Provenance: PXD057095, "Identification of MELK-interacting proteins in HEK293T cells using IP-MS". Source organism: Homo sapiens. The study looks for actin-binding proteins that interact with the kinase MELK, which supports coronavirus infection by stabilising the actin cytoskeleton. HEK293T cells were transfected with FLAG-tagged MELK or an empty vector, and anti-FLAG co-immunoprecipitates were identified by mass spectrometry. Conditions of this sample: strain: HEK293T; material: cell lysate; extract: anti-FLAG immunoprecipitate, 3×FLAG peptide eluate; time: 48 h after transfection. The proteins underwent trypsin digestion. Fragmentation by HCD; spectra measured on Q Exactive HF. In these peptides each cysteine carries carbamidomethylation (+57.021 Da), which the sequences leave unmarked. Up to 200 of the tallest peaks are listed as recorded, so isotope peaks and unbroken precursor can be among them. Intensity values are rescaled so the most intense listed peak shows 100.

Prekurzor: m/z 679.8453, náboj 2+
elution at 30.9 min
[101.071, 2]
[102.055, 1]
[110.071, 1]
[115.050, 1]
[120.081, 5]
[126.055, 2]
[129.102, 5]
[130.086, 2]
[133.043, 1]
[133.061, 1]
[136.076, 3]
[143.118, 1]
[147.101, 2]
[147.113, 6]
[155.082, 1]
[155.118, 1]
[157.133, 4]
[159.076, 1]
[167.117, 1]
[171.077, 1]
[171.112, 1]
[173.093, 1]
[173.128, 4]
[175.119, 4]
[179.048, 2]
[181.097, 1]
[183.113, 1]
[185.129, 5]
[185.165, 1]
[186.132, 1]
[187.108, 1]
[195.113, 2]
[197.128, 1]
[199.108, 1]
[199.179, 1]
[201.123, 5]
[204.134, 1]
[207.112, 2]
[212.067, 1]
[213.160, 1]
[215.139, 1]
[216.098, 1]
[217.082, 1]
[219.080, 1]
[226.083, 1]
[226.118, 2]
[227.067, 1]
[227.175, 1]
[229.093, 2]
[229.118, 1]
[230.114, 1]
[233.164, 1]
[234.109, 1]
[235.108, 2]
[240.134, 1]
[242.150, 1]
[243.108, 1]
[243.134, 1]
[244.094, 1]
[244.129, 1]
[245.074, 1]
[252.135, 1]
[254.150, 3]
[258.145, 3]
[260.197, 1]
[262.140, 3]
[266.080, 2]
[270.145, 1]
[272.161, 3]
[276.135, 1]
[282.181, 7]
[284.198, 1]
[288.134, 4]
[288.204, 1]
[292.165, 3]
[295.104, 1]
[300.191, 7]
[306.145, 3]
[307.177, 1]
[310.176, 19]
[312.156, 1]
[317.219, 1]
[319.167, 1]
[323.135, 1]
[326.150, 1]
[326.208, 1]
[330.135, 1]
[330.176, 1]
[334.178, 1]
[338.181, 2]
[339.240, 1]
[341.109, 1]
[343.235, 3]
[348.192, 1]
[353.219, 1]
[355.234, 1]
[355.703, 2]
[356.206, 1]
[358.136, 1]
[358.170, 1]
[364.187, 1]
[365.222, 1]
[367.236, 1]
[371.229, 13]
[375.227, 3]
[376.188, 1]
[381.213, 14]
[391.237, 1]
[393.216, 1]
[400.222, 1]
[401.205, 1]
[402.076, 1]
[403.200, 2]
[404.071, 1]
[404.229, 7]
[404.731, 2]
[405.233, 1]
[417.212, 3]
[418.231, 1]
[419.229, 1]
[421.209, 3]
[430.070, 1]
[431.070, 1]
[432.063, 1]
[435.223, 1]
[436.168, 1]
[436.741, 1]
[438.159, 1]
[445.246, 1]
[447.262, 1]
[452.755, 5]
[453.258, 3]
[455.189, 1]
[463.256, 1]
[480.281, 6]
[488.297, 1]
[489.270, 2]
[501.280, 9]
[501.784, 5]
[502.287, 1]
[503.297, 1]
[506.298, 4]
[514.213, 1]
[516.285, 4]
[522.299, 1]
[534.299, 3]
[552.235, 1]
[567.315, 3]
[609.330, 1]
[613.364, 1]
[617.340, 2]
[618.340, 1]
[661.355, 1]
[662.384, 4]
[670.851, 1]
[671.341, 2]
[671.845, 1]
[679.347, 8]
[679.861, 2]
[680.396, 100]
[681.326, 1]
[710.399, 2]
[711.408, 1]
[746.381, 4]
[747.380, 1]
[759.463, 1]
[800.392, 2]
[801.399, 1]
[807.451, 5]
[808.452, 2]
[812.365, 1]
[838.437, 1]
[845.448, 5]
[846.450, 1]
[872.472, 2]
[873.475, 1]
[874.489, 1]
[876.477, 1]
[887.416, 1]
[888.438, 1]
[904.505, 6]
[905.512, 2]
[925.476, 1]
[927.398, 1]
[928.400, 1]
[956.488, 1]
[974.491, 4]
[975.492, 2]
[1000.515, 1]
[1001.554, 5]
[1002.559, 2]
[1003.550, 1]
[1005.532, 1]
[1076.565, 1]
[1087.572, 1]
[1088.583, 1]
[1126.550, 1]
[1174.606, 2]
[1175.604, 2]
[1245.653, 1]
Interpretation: GGNEPPPPPPPFR (0.99)
Mods: none
Calculated mass: 1357.6779 Da
Backbone bonds with an ion: 7 of 12
Protein's organism: Homo sapiens
What each peak is: y(9)(2+) = 501.280, y(7)(2+) = 404.229, y(8) = 904.505, y(8)(2+) = 452.755, y(9)(2+) 13C = 501.784, immonium F = 120.081, y(9) = 1001.554, y(7) = 807.451, y(1) = 175.119, int EPPP = 421.209, int PPP = 292.165, y(8)(2+) 13C = 453.258, y(8) 13C = 905.512, y(9) 13C = 1002.559, y(7)(2+) 13C = 404.731, y(6) = 710.399, y(6)(2+) = 355.703, b(3) = 229.093, y(7) 13C = 808.452, b(4)-NH3 = 341.109, y(9)(2+) 13C2 = 502.287, b(5)-NH3 = 438.159, y(6) 13C = 711.408, b(4) = 358.136, b(5) = 455.189, immonium E = 102.055, b(2) = 115.050, y(6)(2+) 13C = 356.206, b(6) = 552.235, b(3)-NH3 = 212.067, y(7)(2+) 13C2 = 405.233